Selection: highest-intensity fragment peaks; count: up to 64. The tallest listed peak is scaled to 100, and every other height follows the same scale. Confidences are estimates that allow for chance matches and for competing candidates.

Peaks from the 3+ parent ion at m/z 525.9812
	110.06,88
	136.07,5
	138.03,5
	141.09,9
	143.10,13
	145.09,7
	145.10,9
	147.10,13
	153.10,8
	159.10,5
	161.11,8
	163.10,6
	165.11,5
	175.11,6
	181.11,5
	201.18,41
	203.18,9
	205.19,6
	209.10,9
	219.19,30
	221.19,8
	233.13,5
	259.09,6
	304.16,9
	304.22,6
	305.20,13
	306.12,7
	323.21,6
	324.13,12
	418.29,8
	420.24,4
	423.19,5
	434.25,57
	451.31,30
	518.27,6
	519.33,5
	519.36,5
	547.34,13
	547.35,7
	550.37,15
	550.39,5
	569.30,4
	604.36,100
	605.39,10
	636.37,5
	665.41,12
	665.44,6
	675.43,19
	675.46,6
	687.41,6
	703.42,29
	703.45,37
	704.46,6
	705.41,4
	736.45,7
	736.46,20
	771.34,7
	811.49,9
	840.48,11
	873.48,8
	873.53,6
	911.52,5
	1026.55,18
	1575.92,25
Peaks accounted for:
- y1 +K[+304.2054], 451.31
- y2 +V, 550.39
- y3 +D, 665.41
- y4 +A, 736.45
- b1 +[+304.2054]-E, 434.25
- b2 +I, 547.34
- b3 +G, 604.36
- b4 +V, 703.42
- b5 +H, 840.48
- b6 +A, 911.52
- b7 +D, 1026.55
- a4, 675.43
- p, 1575.92
- internal HAD, 324.13
- internal VHAD, 423.19
Candidate: [+304.2054]-EIGVHADVK[+304.2054] - 99%
Mods: an iTRAQ 8-plex tag on the N-terminus and an iTRAQ 8-plex tag on K9
Molecular formula: C56[13C]14H118N18[15N]2O20
Explained intensity: 40%
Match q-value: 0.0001
Residues whose order the peaks leave open: none

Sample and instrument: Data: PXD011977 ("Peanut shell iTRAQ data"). Organism of origin: Arachis hypogaea. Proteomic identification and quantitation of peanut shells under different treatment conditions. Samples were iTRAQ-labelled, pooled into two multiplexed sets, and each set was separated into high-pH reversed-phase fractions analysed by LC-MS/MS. Recorded for this sample: run type: fraction series; material: shell; extract: high-pH reversed-phase peptide fraction; itraq channels: mixed treatment conditions. The peptides come from proteins digested with trypsin. MS instrument: TripleTOF 5600.